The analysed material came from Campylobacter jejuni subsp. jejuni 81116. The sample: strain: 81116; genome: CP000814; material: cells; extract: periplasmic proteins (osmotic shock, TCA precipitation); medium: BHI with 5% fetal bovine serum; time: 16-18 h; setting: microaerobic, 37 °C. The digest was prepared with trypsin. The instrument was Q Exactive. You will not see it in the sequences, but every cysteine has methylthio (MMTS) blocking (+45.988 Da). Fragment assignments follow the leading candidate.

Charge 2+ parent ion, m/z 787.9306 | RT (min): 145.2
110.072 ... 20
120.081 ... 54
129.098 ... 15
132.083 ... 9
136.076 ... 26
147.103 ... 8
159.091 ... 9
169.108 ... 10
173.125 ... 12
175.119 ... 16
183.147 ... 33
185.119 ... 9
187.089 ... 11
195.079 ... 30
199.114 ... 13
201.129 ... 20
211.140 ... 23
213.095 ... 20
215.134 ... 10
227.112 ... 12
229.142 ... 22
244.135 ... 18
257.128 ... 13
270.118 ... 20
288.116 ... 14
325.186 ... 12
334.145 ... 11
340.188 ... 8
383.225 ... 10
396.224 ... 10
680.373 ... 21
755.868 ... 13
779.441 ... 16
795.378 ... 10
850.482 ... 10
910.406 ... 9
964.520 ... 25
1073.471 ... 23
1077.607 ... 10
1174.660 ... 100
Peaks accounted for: 1174.660: y11, 120.081: immonium F, 964.520: y9, 680.373: y6, 175.119: y1, 779.441: y7, 288.116: b3, 325.186: internal-PLN, 850.482: y8, 396.224: internal-PLNA, 1077.607: y10
Best hit: ETGLPLNAVFSTLGR (confidence 99%)
Modified residues: none
Formula: C70H115N19O22
Mass error: +0.2 ppm
Explained intensity: 39%
Cleavages seen: 8 of 14
Measured neutral mass: 1573.847 Da
Order not fixed by the main ion series: E1-G3, F10-G14